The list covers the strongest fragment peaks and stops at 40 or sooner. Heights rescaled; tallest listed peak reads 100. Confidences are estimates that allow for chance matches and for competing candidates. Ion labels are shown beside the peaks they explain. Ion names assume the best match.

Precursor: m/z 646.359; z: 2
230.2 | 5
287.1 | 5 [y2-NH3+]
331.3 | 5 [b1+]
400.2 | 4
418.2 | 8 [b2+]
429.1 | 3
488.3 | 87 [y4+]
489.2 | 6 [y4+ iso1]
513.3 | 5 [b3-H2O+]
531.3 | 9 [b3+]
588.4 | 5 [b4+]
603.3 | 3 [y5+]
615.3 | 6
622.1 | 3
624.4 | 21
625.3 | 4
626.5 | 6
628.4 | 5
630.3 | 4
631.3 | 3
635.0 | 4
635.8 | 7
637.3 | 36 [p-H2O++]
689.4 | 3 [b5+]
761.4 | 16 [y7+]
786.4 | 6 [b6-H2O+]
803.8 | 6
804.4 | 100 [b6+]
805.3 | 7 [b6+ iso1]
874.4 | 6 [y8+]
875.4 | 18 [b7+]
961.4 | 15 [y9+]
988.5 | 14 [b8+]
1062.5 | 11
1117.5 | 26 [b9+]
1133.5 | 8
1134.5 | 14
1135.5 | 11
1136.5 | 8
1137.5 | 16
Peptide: (tmt)-TSLGTDALER (99%)
Formula: C51[13C]4H95N14[15N]O20; Monoisotopic mass: 1290.6982 Da; Explained intensity: 72%; Backbone bonds with an ion: 9 of 9; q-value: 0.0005; Source protein: Protein mono-ADP-ribosyltransferase PARP12 (Parp12, Q8BZ20); Taxon: Mus musculus; Neutral mass: 1290.703 Da; Order taken from the database: none

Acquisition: Sample species: Mus musculus. Tissue homogenized with TCEP and iodoacetamide or NEM alkylation, LysC/trypsin digestion, C18 SPE; nanoLC C18 180 min gradient, data-dependent MS/MS on Orbitrap (Fusion/Velos), some experiments with TMT SPS-MS3 quantitation. enzyme=trypsin. The peptide ions were fragmented by CID; the mass spectrometer was LTQ Orbitrap Velos. Expect fragment mass errors of up to 0.5 m/z.